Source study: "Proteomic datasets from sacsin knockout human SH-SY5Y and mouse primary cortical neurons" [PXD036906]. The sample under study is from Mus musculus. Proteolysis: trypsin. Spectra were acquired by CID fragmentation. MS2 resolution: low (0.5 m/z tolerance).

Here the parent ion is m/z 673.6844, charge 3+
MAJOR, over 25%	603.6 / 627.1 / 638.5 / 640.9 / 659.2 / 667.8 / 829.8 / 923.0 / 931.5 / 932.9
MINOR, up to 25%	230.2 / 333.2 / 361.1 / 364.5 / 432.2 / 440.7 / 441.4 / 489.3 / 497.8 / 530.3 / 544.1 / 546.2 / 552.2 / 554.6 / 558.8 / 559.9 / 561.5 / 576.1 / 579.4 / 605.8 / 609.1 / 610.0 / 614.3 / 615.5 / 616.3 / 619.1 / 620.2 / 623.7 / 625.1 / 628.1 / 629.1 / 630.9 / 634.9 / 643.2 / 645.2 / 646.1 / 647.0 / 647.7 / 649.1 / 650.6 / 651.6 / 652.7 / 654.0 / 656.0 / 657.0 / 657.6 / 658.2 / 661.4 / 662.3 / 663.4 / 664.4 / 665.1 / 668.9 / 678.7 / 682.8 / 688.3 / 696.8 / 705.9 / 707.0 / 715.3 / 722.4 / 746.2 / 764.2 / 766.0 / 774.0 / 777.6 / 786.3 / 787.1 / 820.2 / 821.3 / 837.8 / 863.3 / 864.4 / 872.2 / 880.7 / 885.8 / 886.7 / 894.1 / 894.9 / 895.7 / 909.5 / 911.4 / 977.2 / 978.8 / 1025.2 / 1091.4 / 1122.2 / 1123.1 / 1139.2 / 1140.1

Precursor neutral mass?
It is 2018.031 Da, since (m/z − 1.00728) × 3 gives that value.

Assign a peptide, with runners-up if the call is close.
[TMT6plex]-MSQSTFNNPRPGQLGR - high, 99%

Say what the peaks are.
361.1 [b1] | 440.7 [y8^2] | 530.3 [y5] | 576.1 [b3] | 627.1 [y6] | 645.2 [b4-18] | 663.4 [b4] | 664.4 [b4 isotope] | 667.8 [parent-18^3] | 696.8 [b10^2] | 722.4 [y13^2] | 764.2 [b5] | 829.8 [y15^2] | 837.8 [b13^2] | 863.3 [y8-17] | 864.4 [y8-17 isotope] | 894.9 [b14^2] | 911.4 [b6] | 923.0 [b15^2]

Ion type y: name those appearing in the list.
y5, y6, y8, y13 and y15.

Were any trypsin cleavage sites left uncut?
Zero.